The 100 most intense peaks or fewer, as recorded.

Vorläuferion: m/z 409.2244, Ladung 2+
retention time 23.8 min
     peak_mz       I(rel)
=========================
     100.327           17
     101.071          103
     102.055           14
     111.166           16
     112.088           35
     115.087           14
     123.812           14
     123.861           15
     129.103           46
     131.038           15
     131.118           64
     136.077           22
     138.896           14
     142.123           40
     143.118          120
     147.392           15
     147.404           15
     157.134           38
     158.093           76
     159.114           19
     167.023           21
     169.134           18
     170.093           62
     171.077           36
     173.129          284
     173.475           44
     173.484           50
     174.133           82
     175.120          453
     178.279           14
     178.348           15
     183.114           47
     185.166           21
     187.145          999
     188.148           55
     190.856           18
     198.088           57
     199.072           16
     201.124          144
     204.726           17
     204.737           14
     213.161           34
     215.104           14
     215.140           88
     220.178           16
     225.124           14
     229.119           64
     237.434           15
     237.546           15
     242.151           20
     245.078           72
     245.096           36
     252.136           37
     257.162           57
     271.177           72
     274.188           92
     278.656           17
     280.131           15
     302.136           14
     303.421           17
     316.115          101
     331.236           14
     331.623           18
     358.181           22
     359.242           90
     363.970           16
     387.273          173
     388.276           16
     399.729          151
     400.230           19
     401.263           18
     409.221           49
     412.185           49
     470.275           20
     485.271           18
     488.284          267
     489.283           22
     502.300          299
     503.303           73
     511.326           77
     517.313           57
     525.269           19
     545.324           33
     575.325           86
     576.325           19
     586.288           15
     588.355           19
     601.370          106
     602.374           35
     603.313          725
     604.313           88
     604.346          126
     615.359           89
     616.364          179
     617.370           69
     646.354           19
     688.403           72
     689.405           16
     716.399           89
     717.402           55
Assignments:
- y1, 175.120
- y3, 359.242
- y4, 488.284
- y5, 603.313
- y6, 716.399
- b2, 215.140
- y1-NH3, 158.093
- y2-NH3, 271.177
- y4-H2O, 470.275
- y5-NH3, 586.288
- a2, 187.145
- int LD-CO, 201.124
- int LD, 229.119
- int DE, 245.078
- int DEA, 316.115
- immonium E, 102.055
- immonium R-NH3, 112.088
- a2 iso1, 188.148
- y5 iso1, 604.313
- y6 iso1, 717.402
Possible sequences:
1. TLDEAIR (99%)
Formula: C34H60N10O13
Explained intensity: 48%
Backbone bonds with an ion: 5 of 6
Protein's organism: Nitratidesulfovibrio vulgaris
Measured neutral mass: 816.434 Da

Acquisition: The sample comes from Nitratidesulfovibrio vulgaris str. Hildenborough. Sample conditions: strain: Hildenborough DSM 644; material: whole cell pellet; treatment: no sulfamethoxazole; dose: 0 µM; medium: hydrogen, acetate, sulfate; time: day 31, late stationary phase; extract: tryptic digest of crude extract. Protein digestion was performed with trypsin. Measured on Orbitrap Fusion (HCD).